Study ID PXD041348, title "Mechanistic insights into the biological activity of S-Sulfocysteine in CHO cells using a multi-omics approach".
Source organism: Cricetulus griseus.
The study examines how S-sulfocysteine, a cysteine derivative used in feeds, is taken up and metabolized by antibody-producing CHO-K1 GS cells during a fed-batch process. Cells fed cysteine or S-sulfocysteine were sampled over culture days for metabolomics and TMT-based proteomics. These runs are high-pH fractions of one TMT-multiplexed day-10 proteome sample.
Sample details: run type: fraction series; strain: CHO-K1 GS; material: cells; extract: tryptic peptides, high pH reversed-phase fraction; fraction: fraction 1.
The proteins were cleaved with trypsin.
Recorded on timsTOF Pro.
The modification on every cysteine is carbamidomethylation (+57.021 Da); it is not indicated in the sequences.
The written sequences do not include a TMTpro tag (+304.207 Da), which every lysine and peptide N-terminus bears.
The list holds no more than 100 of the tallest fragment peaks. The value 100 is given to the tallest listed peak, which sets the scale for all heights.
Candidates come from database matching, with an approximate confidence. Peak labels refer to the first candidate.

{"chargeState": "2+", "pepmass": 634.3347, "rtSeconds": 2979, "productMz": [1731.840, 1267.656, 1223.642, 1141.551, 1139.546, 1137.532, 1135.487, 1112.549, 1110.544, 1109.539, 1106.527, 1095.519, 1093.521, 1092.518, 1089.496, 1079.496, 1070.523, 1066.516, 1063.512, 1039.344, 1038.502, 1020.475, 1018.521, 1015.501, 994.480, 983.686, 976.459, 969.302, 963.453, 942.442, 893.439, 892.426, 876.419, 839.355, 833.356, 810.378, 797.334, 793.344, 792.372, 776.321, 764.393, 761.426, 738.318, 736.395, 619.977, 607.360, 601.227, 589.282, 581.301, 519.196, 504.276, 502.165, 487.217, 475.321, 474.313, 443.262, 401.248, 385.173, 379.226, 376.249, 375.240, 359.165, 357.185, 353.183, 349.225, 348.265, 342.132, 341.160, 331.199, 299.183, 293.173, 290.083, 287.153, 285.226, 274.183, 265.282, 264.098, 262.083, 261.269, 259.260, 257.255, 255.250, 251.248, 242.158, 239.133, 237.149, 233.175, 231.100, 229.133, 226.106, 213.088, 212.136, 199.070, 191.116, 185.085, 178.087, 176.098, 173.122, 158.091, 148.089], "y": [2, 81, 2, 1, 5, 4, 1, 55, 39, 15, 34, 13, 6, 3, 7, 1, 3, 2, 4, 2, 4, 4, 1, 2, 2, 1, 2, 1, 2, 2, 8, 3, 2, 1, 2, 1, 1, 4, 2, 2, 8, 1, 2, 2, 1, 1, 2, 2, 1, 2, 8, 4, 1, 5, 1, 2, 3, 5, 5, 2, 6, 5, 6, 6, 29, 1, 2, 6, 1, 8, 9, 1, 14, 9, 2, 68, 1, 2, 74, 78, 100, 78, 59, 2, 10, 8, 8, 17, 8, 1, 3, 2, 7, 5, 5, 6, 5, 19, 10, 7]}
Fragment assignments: 274.183 = y2+ | 375.240 = y3+ | 504.276 = y4+ | 793.344 = y6+ | 892.426 = y7+ | 376.249 = b1+ | 475.321 = b2+ | 764.393 = b4+ | 893.439 = b5+ | 994.480 = b6+ | 158.091 = y1-NH3+ | 776.321 = y6-NH3+ | 976.459 = b6-H2O+ | 607.360 = a3+ | 736.395 = a4+ | 1267.656 = precursor+
Peptide candidates: {"AVCEETVR": "highly likely, 90%"}
Chemical formula: C46[13C]7H91N13[15N]2O18S; Calculated monoisotopic mass: 1266.6563 Da; Mass error: -1.1 ppm; Explained intensity: 14%; Backbone bonds with an ion: 5 of 7; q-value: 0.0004; Precursor neutral mass: 1266.655 Da